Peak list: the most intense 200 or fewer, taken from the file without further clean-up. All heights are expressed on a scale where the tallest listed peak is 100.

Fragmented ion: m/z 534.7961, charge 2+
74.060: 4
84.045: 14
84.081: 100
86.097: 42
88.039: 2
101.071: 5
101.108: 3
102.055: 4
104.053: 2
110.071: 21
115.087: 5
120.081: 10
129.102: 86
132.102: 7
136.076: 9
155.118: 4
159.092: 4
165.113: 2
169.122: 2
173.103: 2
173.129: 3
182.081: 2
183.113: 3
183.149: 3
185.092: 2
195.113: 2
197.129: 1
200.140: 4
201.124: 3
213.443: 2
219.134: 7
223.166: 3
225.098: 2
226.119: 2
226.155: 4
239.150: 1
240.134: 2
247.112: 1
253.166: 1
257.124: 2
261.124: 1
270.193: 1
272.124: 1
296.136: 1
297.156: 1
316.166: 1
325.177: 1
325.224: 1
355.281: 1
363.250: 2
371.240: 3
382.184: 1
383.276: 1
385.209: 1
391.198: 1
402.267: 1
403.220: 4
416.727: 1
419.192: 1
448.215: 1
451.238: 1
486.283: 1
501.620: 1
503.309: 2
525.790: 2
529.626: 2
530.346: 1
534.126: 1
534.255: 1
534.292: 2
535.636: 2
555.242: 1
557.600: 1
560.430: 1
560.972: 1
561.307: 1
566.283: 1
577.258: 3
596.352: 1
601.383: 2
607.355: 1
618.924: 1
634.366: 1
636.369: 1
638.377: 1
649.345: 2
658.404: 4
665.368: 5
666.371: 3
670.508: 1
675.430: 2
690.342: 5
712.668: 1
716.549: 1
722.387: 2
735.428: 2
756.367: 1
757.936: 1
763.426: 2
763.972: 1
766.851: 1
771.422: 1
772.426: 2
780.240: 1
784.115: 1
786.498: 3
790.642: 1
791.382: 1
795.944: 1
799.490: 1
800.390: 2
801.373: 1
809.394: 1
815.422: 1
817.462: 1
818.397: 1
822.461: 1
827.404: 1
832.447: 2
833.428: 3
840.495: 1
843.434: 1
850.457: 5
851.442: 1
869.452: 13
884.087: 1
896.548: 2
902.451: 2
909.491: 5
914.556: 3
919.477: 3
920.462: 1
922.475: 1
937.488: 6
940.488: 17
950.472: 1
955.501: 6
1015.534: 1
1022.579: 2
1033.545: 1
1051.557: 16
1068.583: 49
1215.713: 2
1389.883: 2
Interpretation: KAFRYPSSL
Probability correct: 0.99
Molecular formula: C50H77N13O13
Backbone bonds with an ion: 8 of 8
Protein match: Zinc finger protein 77 (ZNF77, Q15935)
Residues: 359-367
Organism: Homo sapiens
Assignments: K-NH3 immonium 84.08, L/I immonium 86.10, a1 101.11, F immonium 120.08, y1 132.10, Y immonium 136.08, b2-NH3 183.11, b2 200.14, y2-H2O 201.12, y2 219.13, internal PSS 272.12, b5-NH3++ 325.18, y4-H2O 385.21, y4 403.22, b7-H2O++ 416.73, b4-NH3 486.28, b4 503.31, p-H2O++ 525.79, y5 566.28, b5-NH3 649.35, y6 722.39, a6 735.43, b6 763.43, a7 822.46, b7-H2O 832.45, b7-NH3 833.43, b7 850.46, y7-H2O 851.44, y7 869.45, a8 909.49, b8-H2O 919.48, b8-NH3 920.46, y8-H2O 922.48, b8 937.49, y8 940.49, p 1068.58
Another precursor seems to contribute: RLIFAGKQLEDGRT (3+), giving b2 270.19, b3 383.28, y4 448.22, b4 530.35, y5 577.26, b5 601.38, b6 658.40, y6 690.34, b7 786.50, y7 818.40, b8 914.56

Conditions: Species listed for the study: Homo sapiens and Human immunodeficiency virus 1. Recorded for this sample: strain: CD4.221-C*12:02; material: B lymphoblastoid cells; treatment: HIV-1 NL4-3 PolV472A infection; genotype: virus Pol V472A mutant; time: 3 days post infection; extract: HLA class I peptides (W6/32 immunoprecipitation); fraction: even fraction pool. The workflow contained no protease digestion step. Instrument | Q Exactive HF.